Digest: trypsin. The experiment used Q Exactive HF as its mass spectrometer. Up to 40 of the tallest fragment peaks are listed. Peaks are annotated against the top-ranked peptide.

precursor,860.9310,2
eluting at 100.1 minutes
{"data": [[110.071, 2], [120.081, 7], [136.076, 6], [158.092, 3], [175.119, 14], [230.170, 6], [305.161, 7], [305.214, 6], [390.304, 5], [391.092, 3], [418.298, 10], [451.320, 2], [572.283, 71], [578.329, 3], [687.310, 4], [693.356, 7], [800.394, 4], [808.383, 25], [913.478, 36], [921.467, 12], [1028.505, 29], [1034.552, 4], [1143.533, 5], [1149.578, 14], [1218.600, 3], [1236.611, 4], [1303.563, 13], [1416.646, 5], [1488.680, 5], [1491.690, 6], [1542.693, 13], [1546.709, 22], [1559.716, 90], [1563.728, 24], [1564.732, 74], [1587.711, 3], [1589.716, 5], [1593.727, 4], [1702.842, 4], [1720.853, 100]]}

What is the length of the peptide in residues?
11 amino acid residues.

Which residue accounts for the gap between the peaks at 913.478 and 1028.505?
A difference of 115.027 is observed; it matches aspartate (D), residue mass 115.027.

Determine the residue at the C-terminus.
Arginine (R).

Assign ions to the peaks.
175.119 -> y1 +R | 572.283 -> y4 +SYF | 687.310 -> y5 +D | 800.394 -> y6 +L | 913.478 -> y7 +I | 1028.505 -> y8 +D | 1143.533 -> y9 +D | 1303.563 -> y10 +C(cam) | 418.298 -> b1 +(tmtpro)-L | 578.329 -> b2 +C(cam) | 693.356 -> b3 +D | 808.383 -> b4 +D | 921.467 -> b5 +I | 1034.552 -> b6 +L | 1149.578 -> b7 +D | 1236.611 -> b8 +S | 158.092 -> y1-NH3 | 305.161 -> y2-NH3 | 1218.600 -> b8-H2O | 390.304 -> a1 | 1720.853 -> p | 391.092 -> int C(cam)DD | 120.081 -> F immonium | 136.076 -> Y immonium | 305.214 -> cleaved tag

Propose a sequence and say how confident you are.
(tmtpro)-LC(cam)DDILDSYFR
Confidence in the match: 0.99
Other candidates: none in contention

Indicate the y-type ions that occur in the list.
y1, y4, y5, y6, y7, y8, y9 and y10.

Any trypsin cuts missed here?
It has none.

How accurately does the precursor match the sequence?
Using the theoretical m/z of 860.9304, one obtains an error of +0.7 ppm.